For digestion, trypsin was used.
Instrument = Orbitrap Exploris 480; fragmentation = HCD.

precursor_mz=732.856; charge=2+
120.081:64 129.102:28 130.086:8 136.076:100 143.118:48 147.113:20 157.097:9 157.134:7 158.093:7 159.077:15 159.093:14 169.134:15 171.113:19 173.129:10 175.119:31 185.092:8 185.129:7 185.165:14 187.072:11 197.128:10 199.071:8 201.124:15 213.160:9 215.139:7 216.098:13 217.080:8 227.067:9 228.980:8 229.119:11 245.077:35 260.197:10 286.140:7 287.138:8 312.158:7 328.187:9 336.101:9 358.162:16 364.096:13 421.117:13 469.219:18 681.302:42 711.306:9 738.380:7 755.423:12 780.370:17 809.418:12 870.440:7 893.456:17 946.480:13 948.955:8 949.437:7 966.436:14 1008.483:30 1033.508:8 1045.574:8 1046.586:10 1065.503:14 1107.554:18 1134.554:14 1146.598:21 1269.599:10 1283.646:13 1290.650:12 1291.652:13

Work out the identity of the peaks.
175.119: y1
469.219: y3
681.302: y5
780.370: y6
893.456: y7
1008.483: y8
1107.554: y9
245.077: b2
358.162: b3
158.093: y1-NH3
227.067: b2-H2O
217.080: a2
312.158: int VPD
328.187: int DIV
136.076: immonium Y

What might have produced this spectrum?
EDIVDLVPDYMR (confidence 0.99)

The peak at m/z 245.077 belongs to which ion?
The signal at m/z 245.077 corresponds to b2, namely the first 2 residues (ED), charge 1+.